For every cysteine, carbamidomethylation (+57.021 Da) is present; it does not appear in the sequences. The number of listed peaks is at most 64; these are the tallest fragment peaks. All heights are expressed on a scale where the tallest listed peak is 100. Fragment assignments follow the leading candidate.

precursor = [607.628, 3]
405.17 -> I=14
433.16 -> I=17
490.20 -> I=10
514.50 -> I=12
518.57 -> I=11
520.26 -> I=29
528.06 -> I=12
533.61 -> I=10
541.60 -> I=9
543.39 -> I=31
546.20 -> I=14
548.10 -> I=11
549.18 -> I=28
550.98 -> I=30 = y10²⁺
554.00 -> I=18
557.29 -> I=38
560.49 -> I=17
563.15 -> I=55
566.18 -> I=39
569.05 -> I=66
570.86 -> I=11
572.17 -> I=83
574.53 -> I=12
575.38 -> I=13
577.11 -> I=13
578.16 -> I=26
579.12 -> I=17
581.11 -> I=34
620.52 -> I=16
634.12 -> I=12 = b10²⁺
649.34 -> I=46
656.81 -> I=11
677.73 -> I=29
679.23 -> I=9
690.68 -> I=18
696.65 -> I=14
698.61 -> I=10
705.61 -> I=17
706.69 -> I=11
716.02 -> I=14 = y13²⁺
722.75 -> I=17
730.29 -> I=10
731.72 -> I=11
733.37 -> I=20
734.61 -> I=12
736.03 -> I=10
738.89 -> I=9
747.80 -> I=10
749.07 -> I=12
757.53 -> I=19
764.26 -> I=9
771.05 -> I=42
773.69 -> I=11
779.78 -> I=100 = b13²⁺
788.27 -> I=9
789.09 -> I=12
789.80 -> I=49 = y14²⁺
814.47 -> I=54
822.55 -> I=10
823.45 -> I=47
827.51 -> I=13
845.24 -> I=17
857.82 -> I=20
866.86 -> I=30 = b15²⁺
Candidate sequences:
1. DKFAKMFIERGSM[Oxidation]SSA (prob. 80%)
2. DKFAKM[Oxidation]FIERGSMSSA (prob. 20%)
Localization is not certain.
From protein: Zuotin (zuo1, Q9Y7I8)
Residues: 420-435
Species: Schizosaccharomyces pombe
Observed mass: 1819.862 Da

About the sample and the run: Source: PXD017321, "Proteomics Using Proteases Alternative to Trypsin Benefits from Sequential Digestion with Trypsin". The biological material was derived from Schizosaccharomyces pombe OY26. Cells lysed in RIPA with protease inhibitors, short in-gel run on 4-12% Bis-Tris gel, reduction/alkylation, in-gel digestion (AspN or GluC, 16 h), C18 StageTip desalting; nanoLC C18 110 min gradient, Orbitrap Elite, top-20 CID in ion trap. Protease for the digest: Asp-N. Spectra were recorded on LTQ Orbitrap Elite using CID fragmentation. Fragment m/z values are accurate only to about 0.5.